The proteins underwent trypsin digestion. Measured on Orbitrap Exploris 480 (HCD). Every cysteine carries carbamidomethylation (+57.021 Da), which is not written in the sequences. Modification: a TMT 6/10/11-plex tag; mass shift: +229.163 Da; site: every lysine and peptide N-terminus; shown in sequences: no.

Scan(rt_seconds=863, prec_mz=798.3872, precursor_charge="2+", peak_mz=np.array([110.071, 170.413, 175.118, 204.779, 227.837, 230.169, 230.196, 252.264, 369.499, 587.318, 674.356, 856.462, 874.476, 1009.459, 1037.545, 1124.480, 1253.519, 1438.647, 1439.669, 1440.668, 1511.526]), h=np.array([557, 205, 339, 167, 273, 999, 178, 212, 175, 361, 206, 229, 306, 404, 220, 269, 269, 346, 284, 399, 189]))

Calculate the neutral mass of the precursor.
The calculation (m/z − 1.00728) × 2 returns 1594.760 Da.

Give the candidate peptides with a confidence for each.
LEDSVTYHCSR
Probability correct: 0.99
Competing matches: none

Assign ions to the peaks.
175.118 y1, 1009.459 y8, 1124.480 y9, 1253.519 y10, 587.318 b3, 674.356 b4, 874.476 b6, 1037.545 b7, 856.462 b6-H2O, 110.071 H immonium, 230.169 intact tag

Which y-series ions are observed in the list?
y1, y8, y9 and y10.

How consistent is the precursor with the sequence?
Against the calculated m/z of 798.3879, the error is -0.9 ppm.